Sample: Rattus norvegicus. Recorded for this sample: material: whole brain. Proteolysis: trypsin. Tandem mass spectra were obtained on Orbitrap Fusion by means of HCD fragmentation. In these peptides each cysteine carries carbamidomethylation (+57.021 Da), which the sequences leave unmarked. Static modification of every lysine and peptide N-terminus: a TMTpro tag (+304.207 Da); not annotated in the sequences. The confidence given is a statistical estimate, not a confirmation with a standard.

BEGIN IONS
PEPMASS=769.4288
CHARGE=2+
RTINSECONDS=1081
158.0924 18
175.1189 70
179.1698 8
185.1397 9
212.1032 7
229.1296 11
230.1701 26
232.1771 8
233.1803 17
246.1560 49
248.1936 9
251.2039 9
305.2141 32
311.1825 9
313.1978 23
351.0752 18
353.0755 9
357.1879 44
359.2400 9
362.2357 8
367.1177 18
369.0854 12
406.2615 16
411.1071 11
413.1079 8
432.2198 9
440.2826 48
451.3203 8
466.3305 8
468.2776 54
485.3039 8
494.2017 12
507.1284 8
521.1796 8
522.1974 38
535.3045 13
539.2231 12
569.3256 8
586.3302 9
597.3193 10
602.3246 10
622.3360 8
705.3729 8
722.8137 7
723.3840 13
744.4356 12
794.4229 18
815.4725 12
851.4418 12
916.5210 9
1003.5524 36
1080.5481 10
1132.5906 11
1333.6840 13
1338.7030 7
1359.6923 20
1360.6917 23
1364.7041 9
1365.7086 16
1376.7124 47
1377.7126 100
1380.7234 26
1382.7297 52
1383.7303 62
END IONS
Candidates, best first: {"TESTAGTQVIAR": "99%"}
Elemental formula: C58[13C]7H113N17[15N]2O23
Precursor mass error: -0.1 ppm
Intensity explained: 29%
Bond coverage: 10 of 11
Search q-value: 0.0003
Fragment assignments:
* 175.1189 = y1 +R
* 246.1560 = y2 +A
* 359.2400 = y3 +I
* 744.4356 = y7
* 815.4725 = y8 +A
* 916.5210 = y9 +T
* 1003.5524 = y10 +S
* 1132.5906 = y11 +E
* 406.2615 = b1 +T
* 535.3045 = b2 +E
* 622.3360 = b3 +S
* 723.3840 = b4 +T
* 794.4229 = b5 +A
* 851.4418 = b6 +G
* 1080.5481 = b8 +TQ
* 158.0924 = y1-NH3
* 229.1296 = y2-NH3
* 705.3729 = b4-H2O
* 305.2141 = tag ion